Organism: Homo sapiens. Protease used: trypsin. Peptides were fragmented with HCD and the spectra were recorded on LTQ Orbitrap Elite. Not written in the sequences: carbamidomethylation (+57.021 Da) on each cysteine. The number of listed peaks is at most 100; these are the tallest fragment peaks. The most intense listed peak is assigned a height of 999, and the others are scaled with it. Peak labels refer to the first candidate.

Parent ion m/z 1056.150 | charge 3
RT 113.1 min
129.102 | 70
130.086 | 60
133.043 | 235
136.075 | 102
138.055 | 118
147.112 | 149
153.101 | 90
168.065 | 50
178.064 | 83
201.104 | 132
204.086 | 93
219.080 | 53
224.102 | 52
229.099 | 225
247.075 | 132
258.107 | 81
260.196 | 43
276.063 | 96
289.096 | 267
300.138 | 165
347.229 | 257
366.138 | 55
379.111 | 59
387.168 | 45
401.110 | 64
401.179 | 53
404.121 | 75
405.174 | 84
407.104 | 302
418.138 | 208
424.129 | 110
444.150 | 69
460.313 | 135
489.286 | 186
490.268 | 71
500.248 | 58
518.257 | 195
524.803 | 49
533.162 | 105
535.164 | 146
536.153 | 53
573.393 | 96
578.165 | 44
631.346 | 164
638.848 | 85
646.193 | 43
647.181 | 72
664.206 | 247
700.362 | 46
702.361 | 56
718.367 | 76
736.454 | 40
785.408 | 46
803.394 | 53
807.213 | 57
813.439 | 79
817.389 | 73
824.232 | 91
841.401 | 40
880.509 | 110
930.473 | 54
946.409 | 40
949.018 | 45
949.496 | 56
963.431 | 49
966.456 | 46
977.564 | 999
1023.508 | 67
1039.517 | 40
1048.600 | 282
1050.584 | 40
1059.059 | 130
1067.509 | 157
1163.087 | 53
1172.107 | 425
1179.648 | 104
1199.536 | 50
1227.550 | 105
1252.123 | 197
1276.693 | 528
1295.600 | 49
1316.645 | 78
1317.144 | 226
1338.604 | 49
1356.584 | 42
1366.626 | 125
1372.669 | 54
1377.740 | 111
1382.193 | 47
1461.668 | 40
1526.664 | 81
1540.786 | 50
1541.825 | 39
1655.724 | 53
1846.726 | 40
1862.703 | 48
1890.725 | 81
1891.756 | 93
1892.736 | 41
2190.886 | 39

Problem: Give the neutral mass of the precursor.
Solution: It is 3165.428 Da, since (m/z − 1.00728) × 3 gives that value.

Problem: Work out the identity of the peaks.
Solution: y1 +K = 147.112, y2 +I = 260.196, y3 +S = 347.229, y4 +I = 460.313, y5 +L = 573.393, y6 +Y = 736.454, y8 +GS = 880.509, y9 +P = 977.564, y9 2+ = 489.286, y10 +A = 1048.600, y10 2+ = 524.803, y11 +M = 1179.648, y12 +P = 1276.693, y12 2+ = 638.848, y13 +T = 1377.740, y14 +Y = 1540.786, y17 2+ +RVT = 949.018, y19 2+ +GY = 1059.059, y21 2+ +PE = 1172.107, y22 2+ +C = 1252.123, y23 2+ +E = 1316.645, b2 +MD = 247.075, b3 +C = 407.104, b4 +Q = 535.164, b5 +E = 664.206, b6 +C = 824.232, b15 = 1890.725, y1-H2O = 129.102, y1-NH3 = 130.086, y21-H2O 2+ = 1163.087, b5-H2O = 646.193, b5-NH3 = 647.181, b6-NH3 = 807.213, a2 = 219.080, a3 = 379.111, int PM-CO = 201.104, int PM = 229.099, int QE = 258.107, int DC = 276.063, int CQ = 289.096, int PMA = 300.138, int DCQ = 404.121, int PGSY = 405.174, int CQE = 418.138, int CPEG = 444.150, int PGSYL = 518.257, int DCQE = 533.162, int CQEC = 578.165, int PGSYLI = 631.346, immonium C(cam) = 133.043, immonium Y = 136.075, y23 2+ M+1 = 1317.144

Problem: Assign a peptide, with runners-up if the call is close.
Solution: MDCQECPEGYRVTYTPMAPGSYLISIK, 0.99

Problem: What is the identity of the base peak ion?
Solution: Ion: y9. m/z: 977.564. Corresponds to the last 9 residues (PGSYLISIK), charge 1+.

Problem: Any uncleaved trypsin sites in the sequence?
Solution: It contains 1, located after R11.

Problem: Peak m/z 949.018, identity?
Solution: m/z 949.018 corresponds to y17 2+, i.e. the last 17 residues (RVTYTPMAPGSYLISIK), charge 2+.